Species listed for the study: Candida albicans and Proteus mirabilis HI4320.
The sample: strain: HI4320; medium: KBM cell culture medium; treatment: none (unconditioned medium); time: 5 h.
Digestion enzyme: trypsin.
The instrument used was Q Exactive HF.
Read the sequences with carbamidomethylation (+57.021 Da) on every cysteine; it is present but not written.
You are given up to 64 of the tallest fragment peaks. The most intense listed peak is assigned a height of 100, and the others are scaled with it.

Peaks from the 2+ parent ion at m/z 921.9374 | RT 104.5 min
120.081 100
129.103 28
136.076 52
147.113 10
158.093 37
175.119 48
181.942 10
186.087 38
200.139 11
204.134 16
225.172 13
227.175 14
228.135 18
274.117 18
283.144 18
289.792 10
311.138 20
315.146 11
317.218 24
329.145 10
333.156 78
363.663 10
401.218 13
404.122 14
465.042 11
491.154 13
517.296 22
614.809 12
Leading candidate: NAFYLVCQDSQAELGK
Est. probability: 0.90
Mods: only the fixed ones; Monoisotopic mass: 1841.8618 Da; Error: -0.8 ppm; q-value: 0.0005; From protein: Glycine cleavage system transcriptional activator (gcvA, B4F2E9); Protein positions: 266-281; Species: Proteus mirabilis; Measured neutral mass: 1841.860 Da; Residues the ladder does not order: N1-A2, Y4-Q11, A12-E13
Matched peaks: [(120.081, "F immonium"), (333.156, "b3+"), (136.076, "Y immonium"), (186.087, "b2+"), (158.093, "a2+"), (129.103, "y1-H2O+"), (317.218, "y3+"), (517.296, "y5+"), (311.138, "internal FY"), (283.144, "internal FY-CO"), (204.134, "y2+"), (404.122, "internal CQD"), (491.154, "internal CQDS"), (315.146, "b3-H2O+"), (147.113, "y1+"), (329.145, "internal QAE")]